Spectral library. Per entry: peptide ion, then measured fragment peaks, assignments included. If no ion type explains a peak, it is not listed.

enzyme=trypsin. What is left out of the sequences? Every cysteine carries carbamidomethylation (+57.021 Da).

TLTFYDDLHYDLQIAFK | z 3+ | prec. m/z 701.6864
[1477.735,3] [y12];
[1247.680,3] [y10];
[1134.596,14] [y9];
[997.535,23] [y8];
[944.961,16] [y15++];
[894.432,8] [y14++];
[834.471,9] [y7];
[821.402,12] [y13++ 13C];
[820.899,10] [y13++];
[739.372,5] [y12++];
[719.444,6] [y6];
[624.843,3] [y10++ 13C];
[624.341,3] [y10++];
[606.362,3] [y5];
[567.801,5] [y9++];
[541.193,3] [internal FYDD];
[478.302,7] [y4];
[394.125,8] [internal YDD];
[365.218,15] [y3];
[316.186,5] [b3];
[298.176,6] [b3-H2O];
[294.181,17] [y2];
[251.150,3] [internal LH];
[249.123,6] [internal TF];
[221.128,24] [internal TF-CO];
[215.139,18] [b2];
[187.144,100] [a2];
[147.113,7] [y1]
Confidence: 0.99